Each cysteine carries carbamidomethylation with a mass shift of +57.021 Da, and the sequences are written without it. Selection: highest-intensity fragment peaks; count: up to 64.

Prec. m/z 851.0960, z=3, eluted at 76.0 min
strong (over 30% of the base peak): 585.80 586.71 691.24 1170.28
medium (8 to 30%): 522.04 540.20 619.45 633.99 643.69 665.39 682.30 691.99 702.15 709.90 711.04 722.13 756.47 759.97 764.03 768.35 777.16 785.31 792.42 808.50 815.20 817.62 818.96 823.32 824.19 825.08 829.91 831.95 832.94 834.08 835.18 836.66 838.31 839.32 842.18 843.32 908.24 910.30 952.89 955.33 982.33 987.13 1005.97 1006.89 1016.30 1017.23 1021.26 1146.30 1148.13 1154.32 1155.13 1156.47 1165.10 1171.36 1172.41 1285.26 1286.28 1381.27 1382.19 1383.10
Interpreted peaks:
m/z 1170.28: y10
m/z 585.80: y10^2
m/z 1285.26: y11
m/z 785.31: y14^2
m/z 1154.32: y22^2
m/z 982.33: b10
m/z 1381.27: b14
m/z 691.24: b14^2
m/z 768.35: b16^2
m/z 1146.30: b22^2
m/z 522.04: b6-H2O
m/z 1016.30: y8 or b20^2
m/z 1171.36: y10+i
m/z 1286.28: y11+i
Plausible peptides: {"DKPAGAPETDNGLDPGYYAVFILK": "90%"}
Mods: none | Molecular formula: C117H175N27O37 | Precursor error: +0.8 ppm | Bonds covered: 6 of 23 | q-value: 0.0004 | Order not shown by the fragments: D1-K2, P3-D10, N11-L13, P15-G16, Y17-I22, L23-K24

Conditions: The protease used was trypsin. The experiment used CID for fragmentation. Expect fragment mass errors of up to 0.5 m/z.